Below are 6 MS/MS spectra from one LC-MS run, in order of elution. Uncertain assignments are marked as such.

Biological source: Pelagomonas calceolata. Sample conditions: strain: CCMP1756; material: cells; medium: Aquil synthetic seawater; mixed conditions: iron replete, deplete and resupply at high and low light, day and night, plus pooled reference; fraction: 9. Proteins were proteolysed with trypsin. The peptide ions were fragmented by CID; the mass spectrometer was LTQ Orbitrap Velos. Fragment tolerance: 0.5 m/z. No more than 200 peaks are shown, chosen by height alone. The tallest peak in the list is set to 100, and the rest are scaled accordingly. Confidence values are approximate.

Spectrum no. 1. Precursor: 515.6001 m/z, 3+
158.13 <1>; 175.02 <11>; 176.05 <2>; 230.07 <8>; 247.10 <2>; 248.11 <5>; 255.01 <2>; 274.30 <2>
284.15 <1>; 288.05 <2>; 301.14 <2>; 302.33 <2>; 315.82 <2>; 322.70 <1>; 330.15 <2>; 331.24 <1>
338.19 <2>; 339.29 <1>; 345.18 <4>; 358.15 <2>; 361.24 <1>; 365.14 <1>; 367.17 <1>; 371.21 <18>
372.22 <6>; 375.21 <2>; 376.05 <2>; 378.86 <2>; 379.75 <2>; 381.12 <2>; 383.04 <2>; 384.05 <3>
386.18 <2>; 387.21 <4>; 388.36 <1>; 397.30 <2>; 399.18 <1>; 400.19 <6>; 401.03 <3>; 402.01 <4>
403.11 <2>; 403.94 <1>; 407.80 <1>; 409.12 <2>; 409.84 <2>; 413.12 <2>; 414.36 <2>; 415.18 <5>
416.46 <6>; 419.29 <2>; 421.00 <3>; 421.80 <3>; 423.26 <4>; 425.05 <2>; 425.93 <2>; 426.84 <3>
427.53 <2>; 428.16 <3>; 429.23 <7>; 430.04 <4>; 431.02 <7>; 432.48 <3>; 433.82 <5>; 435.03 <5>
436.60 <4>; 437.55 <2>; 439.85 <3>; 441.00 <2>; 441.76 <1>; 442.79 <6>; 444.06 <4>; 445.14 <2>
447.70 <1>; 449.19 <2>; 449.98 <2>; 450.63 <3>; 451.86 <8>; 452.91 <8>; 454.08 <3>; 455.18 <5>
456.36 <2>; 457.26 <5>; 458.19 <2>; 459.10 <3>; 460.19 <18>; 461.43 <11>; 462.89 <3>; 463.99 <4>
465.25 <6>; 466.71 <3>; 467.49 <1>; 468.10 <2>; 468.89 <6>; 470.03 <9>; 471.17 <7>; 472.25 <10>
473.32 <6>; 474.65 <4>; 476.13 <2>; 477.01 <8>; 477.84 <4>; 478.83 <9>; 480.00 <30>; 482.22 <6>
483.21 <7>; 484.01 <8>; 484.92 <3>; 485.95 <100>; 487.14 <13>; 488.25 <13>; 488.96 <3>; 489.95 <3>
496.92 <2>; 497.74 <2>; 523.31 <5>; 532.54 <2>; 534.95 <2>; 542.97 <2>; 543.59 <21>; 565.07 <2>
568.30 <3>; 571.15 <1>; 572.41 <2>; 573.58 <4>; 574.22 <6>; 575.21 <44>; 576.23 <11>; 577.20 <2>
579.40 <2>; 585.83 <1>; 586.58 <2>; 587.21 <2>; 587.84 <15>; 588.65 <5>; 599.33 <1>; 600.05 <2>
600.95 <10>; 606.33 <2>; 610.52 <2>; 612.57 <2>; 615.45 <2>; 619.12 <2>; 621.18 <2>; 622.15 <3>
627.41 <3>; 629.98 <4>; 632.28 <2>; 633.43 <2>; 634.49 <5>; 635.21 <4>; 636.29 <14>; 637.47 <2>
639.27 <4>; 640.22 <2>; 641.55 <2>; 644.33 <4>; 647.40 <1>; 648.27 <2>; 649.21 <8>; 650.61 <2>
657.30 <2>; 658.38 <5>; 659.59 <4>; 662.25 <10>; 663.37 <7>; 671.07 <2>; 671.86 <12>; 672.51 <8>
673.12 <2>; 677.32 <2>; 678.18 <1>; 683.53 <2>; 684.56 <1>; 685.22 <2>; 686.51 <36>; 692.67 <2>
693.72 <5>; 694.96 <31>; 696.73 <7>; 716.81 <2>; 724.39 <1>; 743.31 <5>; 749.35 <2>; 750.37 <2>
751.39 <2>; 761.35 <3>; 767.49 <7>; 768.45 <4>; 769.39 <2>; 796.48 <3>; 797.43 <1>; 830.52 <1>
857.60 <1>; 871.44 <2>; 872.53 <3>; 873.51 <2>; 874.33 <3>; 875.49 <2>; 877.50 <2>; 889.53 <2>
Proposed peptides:
- (+229.16)-DDDSVQREPVR [98%]
Fragment matches: 485.95 = y_8^2 | 575.21 = b_3 | 543.59 = y_9^2 | 460.19 = b_2 | 371.21 = y_3 | 587.84 = b_8^2 | 636.29 = b_9^2 | 576.23 = b_3 isotope | 175.02 = y_1 | 662.25 = b_4 | 600.95 = y_10^2 | 372.22 = y_3 isotope | 345.18 = b_1 | 761.35 = b_5

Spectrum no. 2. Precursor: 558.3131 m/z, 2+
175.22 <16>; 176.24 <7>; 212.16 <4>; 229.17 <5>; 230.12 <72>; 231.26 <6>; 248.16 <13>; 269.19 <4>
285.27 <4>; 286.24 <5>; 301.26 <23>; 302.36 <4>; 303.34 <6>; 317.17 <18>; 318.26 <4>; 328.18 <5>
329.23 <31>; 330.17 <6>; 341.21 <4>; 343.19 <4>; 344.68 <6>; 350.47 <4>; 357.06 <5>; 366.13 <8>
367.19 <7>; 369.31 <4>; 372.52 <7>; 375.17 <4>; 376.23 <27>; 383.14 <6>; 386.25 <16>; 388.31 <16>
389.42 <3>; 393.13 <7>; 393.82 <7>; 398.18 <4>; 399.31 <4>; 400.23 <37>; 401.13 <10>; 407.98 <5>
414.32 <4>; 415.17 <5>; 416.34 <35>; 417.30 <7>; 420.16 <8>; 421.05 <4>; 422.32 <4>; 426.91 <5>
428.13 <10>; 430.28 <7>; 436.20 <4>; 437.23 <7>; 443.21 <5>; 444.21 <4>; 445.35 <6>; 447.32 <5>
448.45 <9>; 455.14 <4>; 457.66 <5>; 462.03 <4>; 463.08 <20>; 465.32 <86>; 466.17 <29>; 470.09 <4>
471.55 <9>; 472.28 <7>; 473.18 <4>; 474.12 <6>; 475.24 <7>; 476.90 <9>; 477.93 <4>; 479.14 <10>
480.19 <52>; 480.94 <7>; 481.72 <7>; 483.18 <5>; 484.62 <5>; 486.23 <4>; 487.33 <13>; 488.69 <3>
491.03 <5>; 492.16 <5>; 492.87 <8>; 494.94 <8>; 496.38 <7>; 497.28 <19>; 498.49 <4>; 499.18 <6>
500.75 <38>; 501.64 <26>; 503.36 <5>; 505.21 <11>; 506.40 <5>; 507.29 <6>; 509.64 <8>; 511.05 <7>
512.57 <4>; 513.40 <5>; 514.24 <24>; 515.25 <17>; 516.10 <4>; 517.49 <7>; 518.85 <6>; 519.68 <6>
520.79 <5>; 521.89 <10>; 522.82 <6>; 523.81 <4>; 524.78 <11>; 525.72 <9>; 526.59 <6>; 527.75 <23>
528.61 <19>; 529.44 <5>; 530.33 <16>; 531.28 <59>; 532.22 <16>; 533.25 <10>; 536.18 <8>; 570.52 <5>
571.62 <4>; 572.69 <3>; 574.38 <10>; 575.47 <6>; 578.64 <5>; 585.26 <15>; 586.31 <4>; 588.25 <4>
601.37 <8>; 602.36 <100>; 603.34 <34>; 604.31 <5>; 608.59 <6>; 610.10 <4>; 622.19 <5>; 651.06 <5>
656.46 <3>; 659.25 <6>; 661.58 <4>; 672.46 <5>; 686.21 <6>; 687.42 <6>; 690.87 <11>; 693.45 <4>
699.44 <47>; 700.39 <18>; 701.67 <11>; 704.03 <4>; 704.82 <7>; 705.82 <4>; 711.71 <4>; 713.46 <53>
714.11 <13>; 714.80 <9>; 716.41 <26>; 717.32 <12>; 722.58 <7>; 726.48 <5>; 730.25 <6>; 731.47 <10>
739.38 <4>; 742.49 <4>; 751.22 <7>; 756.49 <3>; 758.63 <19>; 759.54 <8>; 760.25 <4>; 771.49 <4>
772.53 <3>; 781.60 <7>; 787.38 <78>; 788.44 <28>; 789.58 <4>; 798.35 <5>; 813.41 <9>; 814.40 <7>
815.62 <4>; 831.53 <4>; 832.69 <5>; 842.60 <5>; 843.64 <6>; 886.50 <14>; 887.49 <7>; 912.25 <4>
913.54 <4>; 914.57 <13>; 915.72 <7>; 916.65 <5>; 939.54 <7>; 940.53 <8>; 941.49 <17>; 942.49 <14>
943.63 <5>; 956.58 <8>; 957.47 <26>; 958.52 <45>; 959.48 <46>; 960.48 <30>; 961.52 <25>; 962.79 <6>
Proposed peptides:
- (+229.16)-VAMAPNQR [95%]
Fragment matches: 602.36 = b_4 | 787.38 = y_7 | 531.28 = b_3 | 699.44 = b_5 | 400.23 = b_2 | 603.34 = b_4 isotope | 329.23 = b_1 | 788.44 = y_7 isotope | 716.41 = y_6 | 514.24 = y_4 | 301.26 = a_1 | 497.28 = y_4-17 | 700.39 = b_5 isotope | 941.49 = b_7 | 175.22 = y_1 | 532.22 = b_3 isotope | 585.26 = y_5 | 717.32 = y_6 isotope | 401.13 = b_2 isotope | 813.41 = b_6 | 503.36 = a_3 | 586.31 = y_5 isotope

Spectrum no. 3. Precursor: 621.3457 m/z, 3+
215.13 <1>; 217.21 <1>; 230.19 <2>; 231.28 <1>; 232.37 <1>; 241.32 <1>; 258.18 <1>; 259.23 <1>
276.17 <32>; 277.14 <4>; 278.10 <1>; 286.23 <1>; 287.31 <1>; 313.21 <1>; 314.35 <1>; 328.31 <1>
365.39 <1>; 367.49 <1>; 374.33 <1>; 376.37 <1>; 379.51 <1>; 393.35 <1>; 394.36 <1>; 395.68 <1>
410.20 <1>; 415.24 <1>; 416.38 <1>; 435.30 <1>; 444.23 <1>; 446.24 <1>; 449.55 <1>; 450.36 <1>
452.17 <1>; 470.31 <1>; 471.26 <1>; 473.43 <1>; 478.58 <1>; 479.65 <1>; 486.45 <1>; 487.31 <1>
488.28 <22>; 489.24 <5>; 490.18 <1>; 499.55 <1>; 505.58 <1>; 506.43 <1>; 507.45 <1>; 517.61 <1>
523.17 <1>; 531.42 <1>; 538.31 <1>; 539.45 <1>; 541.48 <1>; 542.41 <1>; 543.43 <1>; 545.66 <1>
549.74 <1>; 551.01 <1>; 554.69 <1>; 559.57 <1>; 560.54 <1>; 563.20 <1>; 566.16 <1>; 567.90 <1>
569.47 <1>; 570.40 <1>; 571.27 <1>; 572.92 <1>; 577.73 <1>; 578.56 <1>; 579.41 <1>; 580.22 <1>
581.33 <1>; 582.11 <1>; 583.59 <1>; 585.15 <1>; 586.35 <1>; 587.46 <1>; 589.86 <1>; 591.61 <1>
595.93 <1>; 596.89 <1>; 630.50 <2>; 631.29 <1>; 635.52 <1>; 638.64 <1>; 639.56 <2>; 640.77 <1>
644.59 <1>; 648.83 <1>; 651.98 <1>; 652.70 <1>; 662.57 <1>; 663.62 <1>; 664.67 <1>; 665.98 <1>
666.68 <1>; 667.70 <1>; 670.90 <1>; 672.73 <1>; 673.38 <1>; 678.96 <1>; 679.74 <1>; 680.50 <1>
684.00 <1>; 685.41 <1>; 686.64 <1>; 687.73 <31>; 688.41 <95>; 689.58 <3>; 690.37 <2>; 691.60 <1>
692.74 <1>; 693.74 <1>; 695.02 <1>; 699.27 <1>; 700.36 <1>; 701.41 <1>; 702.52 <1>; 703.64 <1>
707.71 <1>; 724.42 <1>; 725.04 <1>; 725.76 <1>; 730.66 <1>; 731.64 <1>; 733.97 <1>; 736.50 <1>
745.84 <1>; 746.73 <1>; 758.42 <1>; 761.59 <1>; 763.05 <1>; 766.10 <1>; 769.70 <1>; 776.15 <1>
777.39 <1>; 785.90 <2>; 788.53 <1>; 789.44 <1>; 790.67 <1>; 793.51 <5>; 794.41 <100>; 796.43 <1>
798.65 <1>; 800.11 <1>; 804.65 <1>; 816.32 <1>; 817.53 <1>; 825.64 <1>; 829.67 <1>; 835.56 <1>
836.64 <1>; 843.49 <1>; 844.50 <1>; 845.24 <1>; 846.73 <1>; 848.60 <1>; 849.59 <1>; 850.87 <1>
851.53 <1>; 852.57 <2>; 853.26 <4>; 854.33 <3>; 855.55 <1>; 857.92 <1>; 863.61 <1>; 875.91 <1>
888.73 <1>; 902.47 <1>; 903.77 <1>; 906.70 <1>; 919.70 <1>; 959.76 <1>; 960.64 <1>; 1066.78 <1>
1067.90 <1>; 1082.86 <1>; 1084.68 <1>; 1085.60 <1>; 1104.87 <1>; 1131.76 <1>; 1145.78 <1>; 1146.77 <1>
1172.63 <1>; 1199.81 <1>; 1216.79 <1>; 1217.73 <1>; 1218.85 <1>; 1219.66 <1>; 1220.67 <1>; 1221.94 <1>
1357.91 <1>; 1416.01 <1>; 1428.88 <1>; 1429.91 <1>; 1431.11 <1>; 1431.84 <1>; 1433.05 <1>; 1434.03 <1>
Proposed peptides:
- (+229.16)-GQGSMVLK(+229.16)DPDTR [85%]
Fragment matches: 794.41 = b_11^2 | 276.17 = y_2 | 687.73 = b_9^2 | 488.28 = y_4 | 489.24 = y_4 isotope

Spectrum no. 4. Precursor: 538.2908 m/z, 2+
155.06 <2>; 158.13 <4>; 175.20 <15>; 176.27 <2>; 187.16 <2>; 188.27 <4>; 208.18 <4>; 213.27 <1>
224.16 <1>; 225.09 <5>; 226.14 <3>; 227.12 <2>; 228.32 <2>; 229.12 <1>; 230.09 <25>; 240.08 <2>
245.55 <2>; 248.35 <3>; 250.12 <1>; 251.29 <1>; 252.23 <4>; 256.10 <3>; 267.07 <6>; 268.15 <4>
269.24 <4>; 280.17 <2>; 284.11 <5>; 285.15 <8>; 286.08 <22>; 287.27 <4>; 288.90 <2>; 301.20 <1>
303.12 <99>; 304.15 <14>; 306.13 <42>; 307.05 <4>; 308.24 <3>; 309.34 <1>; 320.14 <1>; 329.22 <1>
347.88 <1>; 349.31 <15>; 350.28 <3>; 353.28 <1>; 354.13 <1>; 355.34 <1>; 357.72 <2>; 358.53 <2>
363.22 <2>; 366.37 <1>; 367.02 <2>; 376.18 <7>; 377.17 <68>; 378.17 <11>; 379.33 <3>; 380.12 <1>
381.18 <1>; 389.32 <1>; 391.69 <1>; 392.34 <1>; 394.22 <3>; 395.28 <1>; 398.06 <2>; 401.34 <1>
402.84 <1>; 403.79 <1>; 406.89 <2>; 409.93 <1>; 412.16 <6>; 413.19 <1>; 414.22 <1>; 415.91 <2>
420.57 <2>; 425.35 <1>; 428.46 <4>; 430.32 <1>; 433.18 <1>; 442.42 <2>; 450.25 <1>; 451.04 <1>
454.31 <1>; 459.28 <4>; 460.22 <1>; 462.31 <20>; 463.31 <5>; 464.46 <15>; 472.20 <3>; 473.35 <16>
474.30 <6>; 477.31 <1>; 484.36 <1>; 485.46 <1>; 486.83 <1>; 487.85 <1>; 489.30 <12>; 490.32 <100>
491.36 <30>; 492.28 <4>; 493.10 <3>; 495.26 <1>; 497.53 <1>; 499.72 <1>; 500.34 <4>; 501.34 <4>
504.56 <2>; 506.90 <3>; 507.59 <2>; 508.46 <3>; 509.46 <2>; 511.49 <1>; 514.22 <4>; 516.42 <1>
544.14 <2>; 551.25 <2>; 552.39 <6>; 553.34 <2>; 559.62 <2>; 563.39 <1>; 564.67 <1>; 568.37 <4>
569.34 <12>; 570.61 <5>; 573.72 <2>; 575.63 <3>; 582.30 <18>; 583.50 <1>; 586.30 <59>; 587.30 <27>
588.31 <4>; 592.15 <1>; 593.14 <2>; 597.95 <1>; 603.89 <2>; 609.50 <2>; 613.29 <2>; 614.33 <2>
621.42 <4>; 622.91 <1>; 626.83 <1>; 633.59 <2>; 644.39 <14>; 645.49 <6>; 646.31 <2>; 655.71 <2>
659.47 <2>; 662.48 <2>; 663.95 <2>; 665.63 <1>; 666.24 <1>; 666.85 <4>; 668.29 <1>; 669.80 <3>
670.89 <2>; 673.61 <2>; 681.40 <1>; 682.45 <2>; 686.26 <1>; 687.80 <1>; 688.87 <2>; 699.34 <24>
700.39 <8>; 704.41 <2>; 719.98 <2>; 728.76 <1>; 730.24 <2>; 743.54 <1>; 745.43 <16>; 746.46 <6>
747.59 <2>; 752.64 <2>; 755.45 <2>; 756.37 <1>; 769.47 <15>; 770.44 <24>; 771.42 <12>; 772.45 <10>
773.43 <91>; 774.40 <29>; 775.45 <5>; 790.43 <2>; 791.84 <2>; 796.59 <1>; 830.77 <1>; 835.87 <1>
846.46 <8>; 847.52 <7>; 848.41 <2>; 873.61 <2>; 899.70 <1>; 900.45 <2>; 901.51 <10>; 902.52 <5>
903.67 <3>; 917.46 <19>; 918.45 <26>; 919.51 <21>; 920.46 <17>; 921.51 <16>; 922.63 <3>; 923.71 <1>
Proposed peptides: not identified

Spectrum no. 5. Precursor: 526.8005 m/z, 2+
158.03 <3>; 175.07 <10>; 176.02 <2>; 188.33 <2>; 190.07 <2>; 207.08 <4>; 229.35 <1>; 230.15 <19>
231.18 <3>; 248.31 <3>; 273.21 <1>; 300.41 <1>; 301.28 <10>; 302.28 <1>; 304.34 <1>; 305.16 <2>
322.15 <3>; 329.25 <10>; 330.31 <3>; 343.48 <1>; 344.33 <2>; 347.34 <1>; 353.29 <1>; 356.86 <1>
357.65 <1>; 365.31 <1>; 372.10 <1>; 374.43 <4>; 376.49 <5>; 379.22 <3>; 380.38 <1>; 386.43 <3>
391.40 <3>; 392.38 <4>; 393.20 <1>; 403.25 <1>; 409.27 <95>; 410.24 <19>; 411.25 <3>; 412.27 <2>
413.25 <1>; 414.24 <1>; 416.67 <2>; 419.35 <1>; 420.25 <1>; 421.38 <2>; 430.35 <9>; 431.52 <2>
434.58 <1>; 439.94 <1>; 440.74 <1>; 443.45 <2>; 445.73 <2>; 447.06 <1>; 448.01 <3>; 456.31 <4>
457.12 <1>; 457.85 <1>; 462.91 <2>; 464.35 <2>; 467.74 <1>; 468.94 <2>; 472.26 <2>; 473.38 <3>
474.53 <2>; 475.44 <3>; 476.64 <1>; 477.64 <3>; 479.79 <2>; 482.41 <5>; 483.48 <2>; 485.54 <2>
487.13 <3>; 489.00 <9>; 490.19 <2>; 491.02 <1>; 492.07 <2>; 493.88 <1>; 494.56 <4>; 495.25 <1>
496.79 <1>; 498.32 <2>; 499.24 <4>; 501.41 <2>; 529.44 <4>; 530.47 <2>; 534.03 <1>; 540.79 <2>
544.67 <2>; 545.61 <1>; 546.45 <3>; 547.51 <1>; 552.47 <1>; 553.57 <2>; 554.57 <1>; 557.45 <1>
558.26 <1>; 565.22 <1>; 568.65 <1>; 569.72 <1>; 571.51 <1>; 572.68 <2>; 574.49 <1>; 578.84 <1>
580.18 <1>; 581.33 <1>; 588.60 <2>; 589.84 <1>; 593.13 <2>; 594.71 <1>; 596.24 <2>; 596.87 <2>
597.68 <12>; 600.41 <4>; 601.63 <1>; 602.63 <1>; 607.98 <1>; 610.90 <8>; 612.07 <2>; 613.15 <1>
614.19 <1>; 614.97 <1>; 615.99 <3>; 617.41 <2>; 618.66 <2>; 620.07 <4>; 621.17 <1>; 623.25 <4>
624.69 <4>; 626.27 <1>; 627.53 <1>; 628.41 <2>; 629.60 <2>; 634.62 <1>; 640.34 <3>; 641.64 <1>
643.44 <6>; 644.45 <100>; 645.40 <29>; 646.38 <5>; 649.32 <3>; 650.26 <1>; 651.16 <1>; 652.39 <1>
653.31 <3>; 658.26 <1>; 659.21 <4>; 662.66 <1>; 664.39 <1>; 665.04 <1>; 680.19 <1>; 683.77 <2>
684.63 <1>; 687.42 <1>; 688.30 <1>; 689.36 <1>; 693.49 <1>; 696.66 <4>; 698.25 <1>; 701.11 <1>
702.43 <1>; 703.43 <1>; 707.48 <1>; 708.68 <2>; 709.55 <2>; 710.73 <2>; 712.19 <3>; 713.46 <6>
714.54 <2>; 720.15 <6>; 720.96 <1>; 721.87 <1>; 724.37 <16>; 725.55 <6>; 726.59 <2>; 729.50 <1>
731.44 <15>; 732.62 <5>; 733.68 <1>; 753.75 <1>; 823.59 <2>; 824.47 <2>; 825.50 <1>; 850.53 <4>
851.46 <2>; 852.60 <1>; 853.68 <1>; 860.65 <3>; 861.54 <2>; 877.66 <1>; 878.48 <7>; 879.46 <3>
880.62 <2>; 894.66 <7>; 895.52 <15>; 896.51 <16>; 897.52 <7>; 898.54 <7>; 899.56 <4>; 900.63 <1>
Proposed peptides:
- (+229.16)-VTVDSFR [85%]
Fragment matches: 644.45 = b_4 | 409.27 = y_3 | 645.40 = b_4 isotope | 410.24 = y_3 isotope | 724.37 = y_6 | 731.44 = b_5 | 175.07 = y_1 | 329.25 = b_1 | 301.28 = a_1 | 430.35 = b_2 | 878.48 = b_6 | 725.55 = y_6 isotope | 713.46 = b_5-18 | 732.62 = b_5 isotope | 529.44 = b_3 | 623.25 = y_5 | 879.46 = b_6 isotope | 322.15 = y_2 | 305.16 = y_2-17 | 714.54 = b_5-18 isotope | 530.47 = b_3 isotope | 431.52 = b_2 isotope

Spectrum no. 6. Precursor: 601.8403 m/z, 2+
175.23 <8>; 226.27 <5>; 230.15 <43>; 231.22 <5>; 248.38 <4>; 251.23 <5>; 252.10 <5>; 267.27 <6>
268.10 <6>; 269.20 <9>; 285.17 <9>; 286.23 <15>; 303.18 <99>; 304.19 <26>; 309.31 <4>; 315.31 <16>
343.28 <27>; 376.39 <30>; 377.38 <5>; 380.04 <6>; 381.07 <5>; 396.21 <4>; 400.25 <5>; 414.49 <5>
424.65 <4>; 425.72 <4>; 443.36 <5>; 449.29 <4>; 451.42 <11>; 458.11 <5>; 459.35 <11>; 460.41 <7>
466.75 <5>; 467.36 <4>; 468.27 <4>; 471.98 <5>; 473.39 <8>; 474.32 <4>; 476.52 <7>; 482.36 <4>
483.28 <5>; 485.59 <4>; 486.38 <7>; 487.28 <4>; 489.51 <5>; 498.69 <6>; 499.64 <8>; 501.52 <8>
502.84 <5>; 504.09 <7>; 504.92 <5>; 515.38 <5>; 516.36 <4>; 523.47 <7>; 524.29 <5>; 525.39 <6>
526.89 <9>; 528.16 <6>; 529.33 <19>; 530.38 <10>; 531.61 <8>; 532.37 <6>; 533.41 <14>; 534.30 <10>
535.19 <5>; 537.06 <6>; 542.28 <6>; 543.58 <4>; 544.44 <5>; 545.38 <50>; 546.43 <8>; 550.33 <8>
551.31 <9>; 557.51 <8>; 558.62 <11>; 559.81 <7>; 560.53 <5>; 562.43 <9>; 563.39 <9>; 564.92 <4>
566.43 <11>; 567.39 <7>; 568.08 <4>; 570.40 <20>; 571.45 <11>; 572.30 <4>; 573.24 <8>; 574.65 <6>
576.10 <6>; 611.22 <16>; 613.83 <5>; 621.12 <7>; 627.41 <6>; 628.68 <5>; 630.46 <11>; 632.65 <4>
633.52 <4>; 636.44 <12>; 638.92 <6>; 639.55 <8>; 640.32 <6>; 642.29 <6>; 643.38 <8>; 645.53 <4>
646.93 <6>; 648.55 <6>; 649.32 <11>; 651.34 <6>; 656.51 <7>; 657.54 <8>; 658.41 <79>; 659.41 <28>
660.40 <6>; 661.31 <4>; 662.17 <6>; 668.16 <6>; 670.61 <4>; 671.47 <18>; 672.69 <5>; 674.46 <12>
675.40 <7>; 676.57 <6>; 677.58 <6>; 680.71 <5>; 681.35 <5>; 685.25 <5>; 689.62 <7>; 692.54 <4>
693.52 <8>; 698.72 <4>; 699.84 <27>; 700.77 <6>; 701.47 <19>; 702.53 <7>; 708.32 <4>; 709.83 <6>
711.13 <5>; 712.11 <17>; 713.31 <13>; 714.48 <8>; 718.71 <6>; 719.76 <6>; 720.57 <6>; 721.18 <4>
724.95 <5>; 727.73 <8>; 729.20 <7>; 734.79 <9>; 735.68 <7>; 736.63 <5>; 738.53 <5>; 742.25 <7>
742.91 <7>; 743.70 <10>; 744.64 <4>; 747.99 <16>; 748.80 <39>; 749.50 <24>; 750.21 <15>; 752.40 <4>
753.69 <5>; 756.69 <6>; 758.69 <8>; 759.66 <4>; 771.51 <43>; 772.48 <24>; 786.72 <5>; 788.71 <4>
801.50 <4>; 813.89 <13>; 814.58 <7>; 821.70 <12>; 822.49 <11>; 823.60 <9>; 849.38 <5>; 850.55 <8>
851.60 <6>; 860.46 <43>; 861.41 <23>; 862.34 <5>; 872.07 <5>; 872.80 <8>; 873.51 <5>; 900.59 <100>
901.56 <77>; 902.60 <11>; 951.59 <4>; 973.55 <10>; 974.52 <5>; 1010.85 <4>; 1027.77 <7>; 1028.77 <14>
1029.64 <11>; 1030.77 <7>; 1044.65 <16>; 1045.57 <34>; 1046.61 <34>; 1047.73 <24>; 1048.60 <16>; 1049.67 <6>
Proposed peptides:
- (+229.16)-LWEIEQR [80%]
Fragment matches: 900.59 = b_5 | 303.18 = y_2 | 658.41 = b_3 | 545.38 = y_4 | 771.51 = b_4 | 860.46 = y_6 | 659.41 = b_3 isotope | 343.28 = b_1 | 772.48 = b_4 isotope | 861.41 = y_6 isotope | 529.33 = b_2 | 315.31 = a_1 | 674.46 = y_5 | 630.46 = a_3 | 285.17 = y_2-18 | 546.43 = y_4 isotope | 175.23 = y_1